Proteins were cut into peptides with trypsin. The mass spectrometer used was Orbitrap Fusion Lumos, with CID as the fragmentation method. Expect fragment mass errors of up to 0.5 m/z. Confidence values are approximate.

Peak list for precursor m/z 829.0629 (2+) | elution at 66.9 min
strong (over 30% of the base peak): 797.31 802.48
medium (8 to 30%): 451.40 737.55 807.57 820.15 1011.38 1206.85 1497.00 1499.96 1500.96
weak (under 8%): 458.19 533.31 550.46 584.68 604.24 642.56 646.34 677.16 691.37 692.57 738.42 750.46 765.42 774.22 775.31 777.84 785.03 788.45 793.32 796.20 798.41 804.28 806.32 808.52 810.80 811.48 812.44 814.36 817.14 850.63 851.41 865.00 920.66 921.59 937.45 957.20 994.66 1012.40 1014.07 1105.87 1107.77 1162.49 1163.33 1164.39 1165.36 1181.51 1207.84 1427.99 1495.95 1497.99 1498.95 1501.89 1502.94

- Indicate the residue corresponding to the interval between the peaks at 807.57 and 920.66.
  Observed difference: 113.09. Matching residue: leucine or isoleucine (L/I). Residue mass: 113.08.

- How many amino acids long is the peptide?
  A total of 7 residues.

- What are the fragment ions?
    451.40 y1
  550.46 y2
  750.46 y4
  807.57 y5
  920.66 y6
  737.55 b1
  850.63 b2
  994.66 b4
  1107.77 b5
  1206.85 b6
  533.31 y2-NH3
  820.15 precursor-H2O^2
  738.42 b1 iso1
  808.52 y5 iso1
  921.59 y6 iso1
  1207.84 b6 iso1

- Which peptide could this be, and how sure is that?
  - (tmtpro)-K(tmtpro)LGSLVK(tmtpro) - 99%

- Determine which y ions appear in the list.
  y1, y2, y4, y5 and y6.

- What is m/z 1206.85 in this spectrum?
  mz=1206.85; ion=b6; description=the first 6 residues (KLGSLV), charge 1+

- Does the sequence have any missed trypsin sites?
  The enzyme failed to cut after K1, giving a count of 1.